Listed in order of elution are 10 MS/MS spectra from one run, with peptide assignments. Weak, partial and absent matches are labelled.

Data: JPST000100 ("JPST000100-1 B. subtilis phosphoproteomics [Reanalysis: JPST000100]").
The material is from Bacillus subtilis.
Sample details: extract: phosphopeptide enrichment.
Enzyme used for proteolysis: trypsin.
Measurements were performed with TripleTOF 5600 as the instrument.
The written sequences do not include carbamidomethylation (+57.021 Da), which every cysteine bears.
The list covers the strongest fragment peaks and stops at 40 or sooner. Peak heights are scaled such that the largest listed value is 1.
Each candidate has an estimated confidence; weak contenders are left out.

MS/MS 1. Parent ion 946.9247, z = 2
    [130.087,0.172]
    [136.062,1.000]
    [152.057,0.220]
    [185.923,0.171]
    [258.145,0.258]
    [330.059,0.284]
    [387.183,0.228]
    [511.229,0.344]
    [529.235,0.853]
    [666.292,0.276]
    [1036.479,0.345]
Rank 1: QREDHIAGEITS(+79.97)AEEK [long shot] or QREDHIAGEIT(+79.97)SAEEK [long shot]
Same sequence; the site is what is uncertain.
Ions assigned (top candidate): y1-NH3 = 130.087, y2-H2O = 258.145, y3-H2O = 387.183, b4-H2O = 511.229, b4 = 529.235, b5 = 666.292, b9 = 1036.479

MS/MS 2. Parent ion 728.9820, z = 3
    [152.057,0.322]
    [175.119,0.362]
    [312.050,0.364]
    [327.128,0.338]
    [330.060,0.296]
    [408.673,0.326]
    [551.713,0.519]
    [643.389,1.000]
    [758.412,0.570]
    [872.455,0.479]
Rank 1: S(+79.97)QEEHNHEELNDQLQVR [very likely]
From protein: Lysine--tRNA ligase (lysS, P37477)
Ions assigned: y1 = 175.119, b3-H3PO4 = 327.128, b9-H3PO4++ = 551.713, y5 = 643.389, y6 = 758.412, y7 = 872.455

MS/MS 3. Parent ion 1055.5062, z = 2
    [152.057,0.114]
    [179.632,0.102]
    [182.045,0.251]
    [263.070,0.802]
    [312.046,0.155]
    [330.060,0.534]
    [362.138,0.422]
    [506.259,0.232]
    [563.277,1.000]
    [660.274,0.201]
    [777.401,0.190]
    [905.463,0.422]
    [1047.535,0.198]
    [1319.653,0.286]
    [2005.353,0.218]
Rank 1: DM(+15.99)VSQTIAGGSAAGATIGGTNSK [very likely]
From protein: Flagellar basal-body rod protein FlgG (flgG, P23446)
Ions assigned: b2 = 263.070, b3 = 362.138, y5 = 506.259, y6 = 563.277, b6-H2O = 660.274, y8 = 777.401, y10 = 905.463, y12 = 1047.535, y16 = 1319.653

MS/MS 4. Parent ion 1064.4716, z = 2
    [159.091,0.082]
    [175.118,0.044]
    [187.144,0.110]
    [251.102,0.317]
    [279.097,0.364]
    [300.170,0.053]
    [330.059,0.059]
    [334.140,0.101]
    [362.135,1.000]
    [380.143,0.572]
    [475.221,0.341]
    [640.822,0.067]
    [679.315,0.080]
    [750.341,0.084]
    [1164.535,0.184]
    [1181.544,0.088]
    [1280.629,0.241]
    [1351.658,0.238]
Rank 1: DYTIWAVS(+79.97)GDSVQNHIDK [toss-up] or DYTIWAVSGDS(+79.97)VQNHIDK [toss-up]
Same sequence; the site is what is uncertain.
From protein: Lichenan-specific phosphotransferase enzyme IIB component (licB, P46318)
Ions assigned (top candidate): Imm-W = 159.091, a2 = 251.102, b2 = 279.097, int(IW) = 300.170, b3-H2O = 362.135, b3 = 380.143, b4-H2O = 475.221, y12-H3PO4++ = 640.822, b5 = 679.315, b6 = 750.341, y11-H3PO4 = 1181.544, y12-H3PO4 = 1280.629, y13-H3PO4 = 1351.658

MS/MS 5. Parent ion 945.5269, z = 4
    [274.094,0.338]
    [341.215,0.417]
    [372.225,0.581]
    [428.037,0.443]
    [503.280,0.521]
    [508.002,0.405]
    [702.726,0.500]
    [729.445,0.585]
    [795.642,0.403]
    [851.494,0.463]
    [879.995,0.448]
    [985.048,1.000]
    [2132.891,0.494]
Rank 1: LVQLEEKRHLLLIDMHHIITDGSSTGILIGDLAK [long shot] or LVQLEEKRHLLLIDMHHIITDGSSTGILIGDIAK [long shot]
Leucine and isoleucine cannot be told apart here.
Ions assigned (top candidate): b3 = 341.215, y5 = 503.280, b17+++ = 702.726, y7 = 729.445, b16++ = 985.048

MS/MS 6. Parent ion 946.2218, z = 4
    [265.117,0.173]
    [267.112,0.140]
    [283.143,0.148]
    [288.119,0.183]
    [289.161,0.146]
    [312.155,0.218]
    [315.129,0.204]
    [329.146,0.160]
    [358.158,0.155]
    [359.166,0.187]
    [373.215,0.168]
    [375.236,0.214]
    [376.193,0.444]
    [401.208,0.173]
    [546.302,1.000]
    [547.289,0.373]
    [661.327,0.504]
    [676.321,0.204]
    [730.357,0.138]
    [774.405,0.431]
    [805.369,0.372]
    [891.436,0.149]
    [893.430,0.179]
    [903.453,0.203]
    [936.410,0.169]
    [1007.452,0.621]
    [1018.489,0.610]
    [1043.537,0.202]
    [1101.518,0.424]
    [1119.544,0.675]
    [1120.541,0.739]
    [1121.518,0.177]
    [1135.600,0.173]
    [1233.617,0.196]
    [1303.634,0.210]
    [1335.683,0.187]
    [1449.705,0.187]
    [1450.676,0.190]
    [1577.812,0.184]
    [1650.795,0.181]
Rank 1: VLYTEIFVQEAFNEIEAHAKESLIAMEEGDSLR [very likely]
From protein: Probable acyl-CoA dehydrogenase (fadE, O32176)
Ions assigned: int(QEA) = 329.146, y3 = 375.236, y5 = 547.289, y6 = 676.321, y7 = 805.369, y16++ = 893.430, y8 = 936.410, y9 = 1007.452, y10 = 1120.541, y11 = 1233.617, y12-NH3 = 1303.634, y13 = 1449.705, y14 = 1577.812

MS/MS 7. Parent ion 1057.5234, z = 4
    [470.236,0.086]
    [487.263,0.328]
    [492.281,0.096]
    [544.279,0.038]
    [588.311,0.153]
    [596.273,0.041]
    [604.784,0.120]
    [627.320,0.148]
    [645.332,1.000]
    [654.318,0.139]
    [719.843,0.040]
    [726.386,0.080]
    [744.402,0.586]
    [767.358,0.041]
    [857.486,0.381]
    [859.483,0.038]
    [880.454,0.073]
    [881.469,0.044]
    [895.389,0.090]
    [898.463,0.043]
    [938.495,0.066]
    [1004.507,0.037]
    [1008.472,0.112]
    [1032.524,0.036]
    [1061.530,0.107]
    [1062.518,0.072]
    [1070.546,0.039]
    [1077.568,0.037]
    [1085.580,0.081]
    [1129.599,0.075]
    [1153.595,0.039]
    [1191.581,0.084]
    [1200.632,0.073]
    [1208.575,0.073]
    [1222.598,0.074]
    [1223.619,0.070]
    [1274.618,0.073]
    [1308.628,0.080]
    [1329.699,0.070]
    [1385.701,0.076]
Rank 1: LAEQNGATLYM(+15.99)VMLSAYYTLLSKYTGQDDIIVGTPSAGR [very likely]
From protein: Surfactin synthase subunit 1 (srfAA, P27206)
Ions assigned: y5-NH3 = 470.236, y5 = 487.263, int(LSKY) = 492.281, y6 = 588.311, b6-NH3 = 596.273, y7-H2O = 627.320, y7 = 645.332, y8-H2O = 726.386, y8 = 744.402, y9 = 857.486, b9-H2O = 880.454, b9 = 898.463, b10 = 1061.530, y12 = 1200.632, b11 = 1208.575, y14 = 1385.701

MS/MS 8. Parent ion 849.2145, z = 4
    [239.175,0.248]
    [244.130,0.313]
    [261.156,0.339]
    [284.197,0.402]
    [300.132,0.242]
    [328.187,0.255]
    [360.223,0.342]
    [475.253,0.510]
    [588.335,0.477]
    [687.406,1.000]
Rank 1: VALIGAGFVGSSYAFALINQGITDELVVIDVNK [toss-up]
Ions assigned: y2-NH3 = 244.130, y2 = 261.156, b3 = 284.197, int(NQG) = 300.132, int(VID) = 328.187, y3 = 360.223, y4 = 475.253, y5 = 588.335, y6 = 687.406

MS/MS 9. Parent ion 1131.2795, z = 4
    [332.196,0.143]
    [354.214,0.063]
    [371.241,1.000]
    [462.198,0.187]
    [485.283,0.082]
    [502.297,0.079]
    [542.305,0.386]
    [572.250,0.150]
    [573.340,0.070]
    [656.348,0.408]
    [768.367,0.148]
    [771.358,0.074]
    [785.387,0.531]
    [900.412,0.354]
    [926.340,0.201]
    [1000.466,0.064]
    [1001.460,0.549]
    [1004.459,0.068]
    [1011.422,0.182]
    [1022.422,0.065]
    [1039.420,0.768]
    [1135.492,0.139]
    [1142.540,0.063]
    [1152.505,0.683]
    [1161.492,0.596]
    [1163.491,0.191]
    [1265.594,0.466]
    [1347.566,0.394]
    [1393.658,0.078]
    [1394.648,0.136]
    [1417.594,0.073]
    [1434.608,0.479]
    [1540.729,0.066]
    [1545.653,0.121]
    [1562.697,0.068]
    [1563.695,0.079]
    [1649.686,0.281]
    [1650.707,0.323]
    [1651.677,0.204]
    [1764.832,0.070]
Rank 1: DNGSWHDGGILIQFADQWAAVFLAFLSQSWCTDENGNPVR [very likely]
From protein: Uncharacterized protein YukJ (yukJ, C0SPB1)
Ions assigned: int(FLA) = 332.196, y3-NH3 = 354.214, y3 = 371.241, int(QFAD) = 462.198, y4 = 485.283, y5 = 542.305, y10-H2O++ = 572.250, y6 = 656.348, y7-NH3 = 768.367, y7 = 785.387, y8 = 900.412, b9 = 926.340, y9 = 1001.460, a10 = 1011.422, b10 = 1039.420, b11-NH3 = 1135.492, b11 = 1152.505, y10 = 1161.492, b12 = 1265.594, y11 = 1347.566, b13 = 1393.658, y12-NH3 = 1417.594, y12 = 1434.608, b14 = 1540.729, y13-NH3 = 1545.653, y14 = 1649.686

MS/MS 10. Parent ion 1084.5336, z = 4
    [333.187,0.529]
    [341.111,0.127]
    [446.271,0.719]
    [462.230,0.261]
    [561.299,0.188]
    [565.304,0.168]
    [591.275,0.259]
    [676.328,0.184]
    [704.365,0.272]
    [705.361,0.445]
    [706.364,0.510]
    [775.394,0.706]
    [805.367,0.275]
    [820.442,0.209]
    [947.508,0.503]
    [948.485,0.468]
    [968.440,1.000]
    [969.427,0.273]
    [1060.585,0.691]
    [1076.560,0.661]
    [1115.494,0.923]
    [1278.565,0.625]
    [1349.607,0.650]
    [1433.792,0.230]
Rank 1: unassigned